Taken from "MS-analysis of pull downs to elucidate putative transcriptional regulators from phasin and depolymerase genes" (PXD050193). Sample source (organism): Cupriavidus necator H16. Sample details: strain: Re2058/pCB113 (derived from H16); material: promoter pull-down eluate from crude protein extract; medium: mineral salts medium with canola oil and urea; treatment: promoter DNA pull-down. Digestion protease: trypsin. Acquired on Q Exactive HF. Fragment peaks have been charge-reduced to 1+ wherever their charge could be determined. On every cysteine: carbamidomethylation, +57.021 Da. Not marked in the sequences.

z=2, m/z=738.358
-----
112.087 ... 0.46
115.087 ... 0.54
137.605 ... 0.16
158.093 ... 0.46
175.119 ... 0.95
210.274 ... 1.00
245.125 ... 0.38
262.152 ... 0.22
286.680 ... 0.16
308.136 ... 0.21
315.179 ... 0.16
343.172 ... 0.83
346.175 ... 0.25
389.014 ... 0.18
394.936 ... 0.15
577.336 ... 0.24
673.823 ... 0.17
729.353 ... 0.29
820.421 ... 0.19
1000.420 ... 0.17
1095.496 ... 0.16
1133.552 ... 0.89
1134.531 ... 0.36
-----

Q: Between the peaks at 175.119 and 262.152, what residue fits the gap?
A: Measured gap 87.033 versus residue mass 87.032: a match to serine (S).

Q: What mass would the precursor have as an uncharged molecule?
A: Multiplying (m/z − 1.00728) by 2 gives a neutral mass of 1474.701 Da.

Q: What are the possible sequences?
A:
1. EGRPSENETLTSR | 99%

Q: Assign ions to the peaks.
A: 112.087 R-NH3 immonium, 158.093 y(1)-NH3, 175.119 y(1), 245.125 y(2)-NH3, 262.152 y(2), 315.179 a(3), 343.172 b(3), 346.175 y(3)-NH3, 577.336 y(5), 729.353 precursor-H2O^2+, 820.421 y(7), 1000.420 b(9), 1095.496 b(10)-H2O, 1133.552 y(10)

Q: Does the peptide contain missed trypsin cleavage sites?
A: Missed cleavages: none.

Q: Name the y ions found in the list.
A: y1, y2, y5, y7 and y10.

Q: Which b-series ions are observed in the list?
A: b3 and b9.

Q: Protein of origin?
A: Polyribonucleotide nucleotidyltransferase (pnp, Q0KCT4), residues 83 to 95.